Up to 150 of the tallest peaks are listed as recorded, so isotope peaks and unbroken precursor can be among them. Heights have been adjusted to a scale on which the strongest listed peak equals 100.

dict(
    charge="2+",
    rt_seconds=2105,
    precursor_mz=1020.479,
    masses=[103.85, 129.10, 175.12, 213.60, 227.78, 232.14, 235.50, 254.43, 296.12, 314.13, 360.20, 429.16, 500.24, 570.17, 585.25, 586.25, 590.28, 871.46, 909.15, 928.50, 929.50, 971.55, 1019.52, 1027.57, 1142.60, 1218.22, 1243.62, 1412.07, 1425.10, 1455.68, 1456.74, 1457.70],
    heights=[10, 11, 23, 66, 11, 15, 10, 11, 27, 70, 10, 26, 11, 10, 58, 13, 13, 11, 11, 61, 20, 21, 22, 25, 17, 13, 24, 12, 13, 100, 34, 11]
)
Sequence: VGDPTDPDTDVGPLATEQGR
Reliability: 99%
Modifications: none
Calculated monoisotopic mass: 2038.9443 Da
Matched intensity: 66%
Backbone bonds with an ion: 10 of 19
Organism: Mycobacterium tuberculosis
Measured neutral mass: 2038.943 Da
Identified fragments:
a2	129.10
y1	175.12
y2	232.14
int. DPT-H2O	296.12
int. DPT	314.13
y3	360.20
int. DPTD	429.16
b6	585.25
b6 13C	586.25
y5	590.28
y8	871.46
y9	928.50
y9 13C	929.50
y10	1027.57
y11	1142.60
y12	1243.62
y14	1455.68

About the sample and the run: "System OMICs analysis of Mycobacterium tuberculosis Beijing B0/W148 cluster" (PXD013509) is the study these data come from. The biological material was derived from Mycobacterium tuberculosis. Sample conditions: material: cells; medium: Middlebrook 7H9 with OADC; extract: whole-cell lysate, in-gel trypsin digest. Digest: trypsin. Run on Q Exactive.